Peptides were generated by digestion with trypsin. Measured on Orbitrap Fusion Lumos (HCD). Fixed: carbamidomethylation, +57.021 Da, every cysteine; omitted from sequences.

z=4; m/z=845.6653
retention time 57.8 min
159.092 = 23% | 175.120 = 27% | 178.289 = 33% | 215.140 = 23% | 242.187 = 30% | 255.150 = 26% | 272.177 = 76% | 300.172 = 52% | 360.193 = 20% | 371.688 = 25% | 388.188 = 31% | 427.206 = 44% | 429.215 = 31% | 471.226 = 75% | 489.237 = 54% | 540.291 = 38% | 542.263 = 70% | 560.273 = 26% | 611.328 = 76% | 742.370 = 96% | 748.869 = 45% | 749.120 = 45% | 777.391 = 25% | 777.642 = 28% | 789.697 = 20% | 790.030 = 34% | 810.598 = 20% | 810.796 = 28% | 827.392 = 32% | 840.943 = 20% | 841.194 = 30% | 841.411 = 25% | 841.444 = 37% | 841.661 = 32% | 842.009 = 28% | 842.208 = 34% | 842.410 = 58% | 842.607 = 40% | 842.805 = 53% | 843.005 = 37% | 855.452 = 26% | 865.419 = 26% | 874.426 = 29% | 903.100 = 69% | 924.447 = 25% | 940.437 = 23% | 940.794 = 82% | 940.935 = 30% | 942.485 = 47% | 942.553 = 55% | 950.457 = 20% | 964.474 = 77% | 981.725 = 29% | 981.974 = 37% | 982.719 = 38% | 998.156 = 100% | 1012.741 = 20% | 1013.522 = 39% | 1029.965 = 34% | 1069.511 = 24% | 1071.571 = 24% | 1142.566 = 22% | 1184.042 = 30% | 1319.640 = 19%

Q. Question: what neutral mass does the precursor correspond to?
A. The expression (m/z − 1.00728) × 4 evaluates to 3378.632 Da.

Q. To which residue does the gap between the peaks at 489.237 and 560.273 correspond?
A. Peak-to-peak difference 71.036; matches alanine (A), residue mass 71.037.

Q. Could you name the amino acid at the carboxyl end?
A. Arginine (R).

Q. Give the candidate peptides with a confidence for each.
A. {"(pyro)-QYITALNIIHYMHDKYSYEASLMALHDR": "99%"}

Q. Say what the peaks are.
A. 175.120 is y1 +R | 427.206 is y3 +HD | 540.291 is y4 +L | 611.328 is y5 +A | 742.370 is y6 +M | 371.688 is y6²⁺ | 855.452 is y7 +L | 942.485 is y8 +S | 1013.522 is y9 +A | 1142.566 is y10 +E | 842.410 is y14²⁺ | 827.392 is y20³⁺ | 903.100 is y22³⁺ +NI | 940.794 is y23³⁺ +L | 964.474 is y24³⁺ +A | 998.156 is y25³⁺ +T | 748.869 is y25⁴⁺ | 388.188 is b3 +(pyro)-QYI | 489.237 is b4 +T | 560.273 is b5 +A | 1319.640 is b22²⁺ | 471.226 is b4-H2O | 542.263 is b5-H2O | 360.193 is a3 | 841.411 is p-NH3⁴⁺ | 215.140 is internal-IT | 749.120 is y25⁴⁺ M+1 | 841.661 is p-NH3⁴⁺ M+1